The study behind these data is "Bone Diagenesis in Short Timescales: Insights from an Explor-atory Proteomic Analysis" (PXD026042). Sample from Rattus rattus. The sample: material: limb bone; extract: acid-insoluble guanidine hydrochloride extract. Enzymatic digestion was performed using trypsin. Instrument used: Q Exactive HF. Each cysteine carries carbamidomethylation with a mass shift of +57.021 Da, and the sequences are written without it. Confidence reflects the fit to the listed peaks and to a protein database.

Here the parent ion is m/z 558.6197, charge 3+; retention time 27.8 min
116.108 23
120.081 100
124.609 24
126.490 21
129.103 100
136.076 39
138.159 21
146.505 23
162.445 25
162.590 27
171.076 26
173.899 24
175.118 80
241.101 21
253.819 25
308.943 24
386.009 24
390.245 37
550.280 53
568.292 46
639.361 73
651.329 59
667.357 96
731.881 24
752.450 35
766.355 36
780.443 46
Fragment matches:
y1 +R 175.118
y3 +SK 390.245
y4 +C 550.280
y5 +T 651.329
y6 +D 766.355
b4 568.292
b5 +V 667.357
b6 +L 780.443
a5 639.361
a6 752.450
F immonium 120.081
Y immonium 136.076
ID: FRYTVLQDTCSKR
ID confidence: 99%
Could also be: -
Modified residues: only the fixed ones | Formula: C72H116N22O22S | Calculated monoisotopic mass: 1672.8355 Da | Mass error: +1.0 ppm | Bond coverage: 8 of 12 | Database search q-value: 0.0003 | Stretches of unproven order: F1-T4, S11-K12